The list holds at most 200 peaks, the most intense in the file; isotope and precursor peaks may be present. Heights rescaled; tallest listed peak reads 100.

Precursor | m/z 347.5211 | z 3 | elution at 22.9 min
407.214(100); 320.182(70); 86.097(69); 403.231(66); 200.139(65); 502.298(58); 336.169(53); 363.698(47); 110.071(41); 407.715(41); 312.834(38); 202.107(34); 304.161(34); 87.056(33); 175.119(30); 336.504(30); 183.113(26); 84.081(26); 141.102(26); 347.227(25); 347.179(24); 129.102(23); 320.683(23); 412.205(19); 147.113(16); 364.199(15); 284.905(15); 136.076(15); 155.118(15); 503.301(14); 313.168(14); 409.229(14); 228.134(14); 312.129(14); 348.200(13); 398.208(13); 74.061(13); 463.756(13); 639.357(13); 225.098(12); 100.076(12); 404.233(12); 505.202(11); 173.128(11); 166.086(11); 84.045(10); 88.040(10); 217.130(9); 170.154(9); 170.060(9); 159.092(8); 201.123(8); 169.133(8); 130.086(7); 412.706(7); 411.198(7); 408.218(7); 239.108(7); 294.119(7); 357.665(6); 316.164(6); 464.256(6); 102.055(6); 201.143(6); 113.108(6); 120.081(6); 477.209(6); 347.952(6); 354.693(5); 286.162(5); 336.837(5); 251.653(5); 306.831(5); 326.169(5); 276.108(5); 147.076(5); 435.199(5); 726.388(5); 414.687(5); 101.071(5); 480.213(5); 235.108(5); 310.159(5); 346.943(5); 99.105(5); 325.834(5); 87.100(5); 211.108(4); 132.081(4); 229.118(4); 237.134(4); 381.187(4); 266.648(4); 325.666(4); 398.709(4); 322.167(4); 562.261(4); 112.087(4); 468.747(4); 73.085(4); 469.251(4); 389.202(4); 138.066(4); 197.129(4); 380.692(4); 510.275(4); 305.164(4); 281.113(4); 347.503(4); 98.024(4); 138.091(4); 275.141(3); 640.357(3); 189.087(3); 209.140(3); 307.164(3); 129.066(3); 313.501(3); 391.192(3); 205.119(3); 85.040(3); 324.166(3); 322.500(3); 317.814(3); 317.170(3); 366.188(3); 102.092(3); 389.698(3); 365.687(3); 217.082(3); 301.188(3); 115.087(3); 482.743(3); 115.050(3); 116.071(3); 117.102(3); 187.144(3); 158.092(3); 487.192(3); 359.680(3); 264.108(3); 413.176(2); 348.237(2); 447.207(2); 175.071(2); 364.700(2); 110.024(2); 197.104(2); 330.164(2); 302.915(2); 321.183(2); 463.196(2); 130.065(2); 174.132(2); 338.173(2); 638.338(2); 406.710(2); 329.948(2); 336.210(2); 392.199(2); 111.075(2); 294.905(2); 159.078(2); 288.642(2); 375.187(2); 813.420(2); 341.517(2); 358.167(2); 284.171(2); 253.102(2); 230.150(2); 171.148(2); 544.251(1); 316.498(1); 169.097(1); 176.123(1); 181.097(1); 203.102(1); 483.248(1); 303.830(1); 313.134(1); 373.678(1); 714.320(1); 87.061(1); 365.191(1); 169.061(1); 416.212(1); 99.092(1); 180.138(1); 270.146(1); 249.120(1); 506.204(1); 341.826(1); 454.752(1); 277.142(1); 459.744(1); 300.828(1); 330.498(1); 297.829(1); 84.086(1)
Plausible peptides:
- NLSSHVVER (prob. 99%)
Theoretical neutral mass: 1039.5411 Da
Precursor error: +0.4 ppm
Intensity explained: 53%
Bond coverage: 8 of 8
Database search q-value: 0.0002
Observed mass: 1039.541 Da
Annotated peaks: immonium E-18 at 84.045 | immonium L/I at 86.097 | a1 at 87.056 | immonium L/I iso1 at 87.100 | immonium E at 102.055 | immonium H at 110.071 | immonium H iso1 at 111.075 | immonium R-17 at 112.087 | internal SS-28 at 147.076 | y1-17 at 158.092 | internal LS-28 at 173.128 | internal LS-28 iso1 at 174.132 | internal SS at 175.071 | y1 at 175.119 | y1 iso1 at 176.123 | internal LS-18 at 183.113 | internal SH-28 at 197.104 | a2 at 200.139 | internal LS at 201.123 | a2 iso1 at 201.143 | internal HV-28 at 209.140 | b2-17 at 211.108 | internal SH at 225.098 | b2 at 228.134 | internal VE at 229.118 | internal HV at 237.134 | y4^2 at 251.653 | internal SSH-18 at 294.119 | y2 at 304.161 | y2 iso1 at 305.164 | internal SSH at 312.129 | internal SSH iso1 at 313.134 | y5^2 at 320.182 | y5^2 iso1 at 320.683 | y5^2 iso2 at 321.183 | internal SHV at 324.166 | parent-18^3 at 341.517 | y6-18^2 at 354.693 | y6^2 at 363.698 | y6^2 iso1 at 364.199 | y6^2 iso2 at 364.700 | y7-18^2 at 398.208 | y7-18^2 iso1 at 398.709 | y3 at 403.231 | y3 iso1 at 404.233 | y7^2 at 407.214 | y7^2 iso1 at 407.715 | y7^2 iso2 at 408.218 | internal SSHV at 411.198 | y8-18^2 at 454.752 | y8^2 at 463.756 | y8^2 iso1 at 464.256 | y4 at 502.298 | y4 iso1 at 503.301 | y5 at 639.357 | y5 iso1 at 640.357 | y6 at 726.388 | y7 at 813.420

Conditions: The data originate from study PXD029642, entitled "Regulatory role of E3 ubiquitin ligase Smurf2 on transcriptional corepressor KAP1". Source organism: Homo sapiens. Experimental condition: strain: HEK293T; material: cells; genotype: FLAG-KAP1 overexpression. The protease here was trypsin. The peptide ions were fragmented by HCD; the mass spectrometer was Q Exactive.